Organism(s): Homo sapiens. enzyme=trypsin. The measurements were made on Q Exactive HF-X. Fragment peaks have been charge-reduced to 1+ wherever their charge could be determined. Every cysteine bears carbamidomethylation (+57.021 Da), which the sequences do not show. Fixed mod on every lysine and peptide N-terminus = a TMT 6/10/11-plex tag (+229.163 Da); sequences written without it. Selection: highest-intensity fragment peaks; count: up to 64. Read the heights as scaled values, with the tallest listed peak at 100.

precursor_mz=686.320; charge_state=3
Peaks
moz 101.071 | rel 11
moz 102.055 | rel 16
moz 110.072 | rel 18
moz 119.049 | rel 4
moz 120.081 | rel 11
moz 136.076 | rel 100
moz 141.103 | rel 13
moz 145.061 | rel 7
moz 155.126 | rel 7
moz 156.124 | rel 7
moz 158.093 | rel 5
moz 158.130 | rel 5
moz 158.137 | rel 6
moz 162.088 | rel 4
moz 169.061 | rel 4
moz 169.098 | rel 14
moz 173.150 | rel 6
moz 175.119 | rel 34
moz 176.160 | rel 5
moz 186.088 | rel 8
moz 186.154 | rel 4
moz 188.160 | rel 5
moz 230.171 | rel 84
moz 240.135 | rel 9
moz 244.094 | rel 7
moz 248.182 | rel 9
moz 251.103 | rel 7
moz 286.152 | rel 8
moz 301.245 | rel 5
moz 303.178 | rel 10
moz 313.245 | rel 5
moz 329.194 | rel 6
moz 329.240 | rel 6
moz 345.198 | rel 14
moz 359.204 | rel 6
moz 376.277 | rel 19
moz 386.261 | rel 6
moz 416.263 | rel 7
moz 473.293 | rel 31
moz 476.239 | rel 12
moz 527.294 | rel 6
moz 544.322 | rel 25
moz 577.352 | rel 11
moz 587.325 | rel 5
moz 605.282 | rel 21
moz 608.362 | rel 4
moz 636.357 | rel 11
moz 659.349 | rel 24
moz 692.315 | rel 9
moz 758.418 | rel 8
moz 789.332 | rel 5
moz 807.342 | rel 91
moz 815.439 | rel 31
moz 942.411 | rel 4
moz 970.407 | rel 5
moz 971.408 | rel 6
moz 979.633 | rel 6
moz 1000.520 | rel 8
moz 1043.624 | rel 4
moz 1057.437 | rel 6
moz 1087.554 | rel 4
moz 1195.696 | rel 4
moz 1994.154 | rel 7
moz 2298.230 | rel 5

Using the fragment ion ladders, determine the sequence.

Neutral precursor mass: 2055.938 Da, from m/z 686.320 at charge 3+.

In the y series, reading runs from the C-terminus and begins at water plus a proton (19.018):
y1 175.119: +156.101 = R
y2 303.178: +128.059 = Q
y3 416.263: +113.085 = L/I
y4 544.322: +128.059 = Q
y5 659.349: +115.027 = D
y6 758.418: +99.069 = V
y7 815.439: +57.021 = G
y9 1000.520: +185.081 = tentatively A + N, or G + Q, order unknown
y10 1087.554: +87.034 = S
MH+ - last y ion: 969.39 = an unresolved gap

Series: b; read from: N-terminus; start: a proton (1.007):
b1 345.198: +344.191 = D with the terminal +229.16
b2 476.239: +131.041 = M
b3 605.282: +129.043 = E
b4 692.315: +87.033 = S
b5 807.342: +115.027 = D
b6 970.407: +163.065 = Y
b7 1057.437: +87.030 = S

So far the sequence reads DMESDYS<185.081>GVDQLQR, with masses in place of the unread parts. L is written for L/I.

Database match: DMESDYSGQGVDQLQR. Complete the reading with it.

GQ weighs 185.080, for the gap of 185.081.
The peptide's calculated mass is 2055.937 Da.

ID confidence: confident
Matched peaks:
101.071 Q immonium
102.055 E immonium
136.076 Y immonium
145.061 SG internal
158.093 y1-NH3
175.119 y1
186.088 GQ internal
230.171 tag ion
244.094 DQ internal
251.103 YS internal
286.152 y2-NH3
303.178 y2
345.198 b1
416.263 y3
476.239 b2
527.294 y4-NH3
544.322 y4
605.282 b3
659.349 y5
692.315 b4
758.418 y6
789.332 b5-H2O
807.342 b5
815.439 y7
942.411 a6
970.407 b6
1000.520 y9
1057.437 b7
1087.554 y10